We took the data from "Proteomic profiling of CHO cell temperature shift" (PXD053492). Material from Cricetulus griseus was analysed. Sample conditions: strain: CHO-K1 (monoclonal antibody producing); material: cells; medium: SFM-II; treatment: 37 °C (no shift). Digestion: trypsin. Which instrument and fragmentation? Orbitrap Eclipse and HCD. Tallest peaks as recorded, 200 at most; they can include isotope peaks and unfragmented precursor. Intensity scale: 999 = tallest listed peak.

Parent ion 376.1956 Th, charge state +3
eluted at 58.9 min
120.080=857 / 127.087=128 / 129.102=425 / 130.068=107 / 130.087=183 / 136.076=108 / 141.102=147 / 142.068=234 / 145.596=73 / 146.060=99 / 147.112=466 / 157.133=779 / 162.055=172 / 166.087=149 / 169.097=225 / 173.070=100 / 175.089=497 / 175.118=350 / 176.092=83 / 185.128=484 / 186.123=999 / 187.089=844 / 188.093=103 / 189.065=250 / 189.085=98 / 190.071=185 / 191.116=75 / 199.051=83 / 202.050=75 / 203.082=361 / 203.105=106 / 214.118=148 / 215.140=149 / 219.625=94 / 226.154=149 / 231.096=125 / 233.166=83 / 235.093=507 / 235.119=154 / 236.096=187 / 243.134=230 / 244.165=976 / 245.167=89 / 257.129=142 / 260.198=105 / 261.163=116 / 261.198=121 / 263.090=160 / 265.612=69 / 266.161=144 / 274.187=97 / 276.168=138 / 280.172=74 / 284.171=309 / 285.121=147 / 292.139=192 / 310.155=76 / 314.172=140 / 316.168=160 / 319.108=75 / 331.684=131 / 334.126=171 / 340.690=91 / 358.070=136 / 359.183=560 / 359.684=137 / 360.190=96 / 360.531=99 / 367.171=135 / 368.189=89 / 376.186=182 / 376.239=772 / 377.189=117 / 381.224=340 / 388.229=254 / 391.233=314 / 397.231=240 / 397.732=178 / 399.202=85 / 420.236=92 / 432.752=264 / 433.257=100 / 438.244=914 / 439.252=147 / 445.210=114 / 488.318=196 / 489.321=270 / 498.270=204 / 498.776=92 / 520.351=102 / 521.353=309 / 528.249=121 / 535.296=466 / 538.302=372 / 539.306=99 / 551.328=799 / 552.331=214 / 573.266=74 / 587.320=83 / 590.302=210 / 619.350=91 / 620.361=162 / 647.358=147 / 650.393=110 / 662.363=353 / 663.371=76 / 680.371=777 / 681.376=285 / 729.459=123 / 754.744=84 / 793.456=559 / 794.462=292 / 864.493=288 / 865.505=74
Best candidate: MMALELGPHK (near certain)
Monoisotopic mass: 1125.5675 Da
Bonds covered: 9 of 9
Protein match: L-xylulose reductase (Dcxr, G3GXD0)
Residues: 162-171
Taxon: Cricetulus griseus
Order taken from the database: none
Annotation: 147.112 y1 | 284.171 y2 | 381.224 y3 | 191.116 y3(2+) | 438.244 y4 | 219.625 y4(2+) | 551.328 y5 | 276.168 y5(2+) | 680.371 y6 | 340.690 y6(2+) | 793.456 y7 | 397.231 y7(2+) | 864.493 y8 | 432.752 y8(2+) | 498.270 y9(2+) | 263.090 b2 | 334.126 b3 | 129.102 y1-H2O | 130.087 y1-NH3 | 266.161 y2-H2O | 420.236 y4-H2O | 662.363 y6-H2O | 331.684 y6-H2O(2+) | 388.229 y7-H2O(2+) | 235.093 a2 | 292.139 int GPH | 314.172 int ALE | 316.168 int MAL | 445.210 int MALE | 236.096 a2 isotope | 397.732 y7(2+) isotope | 433.257 y8(2+) isotope | 498.776 y9(2+) isotope | 552.331 y5 isotope | 663.371 y6-H2O isotope | 681.376 y6 isotope | 794.462 y7 isotope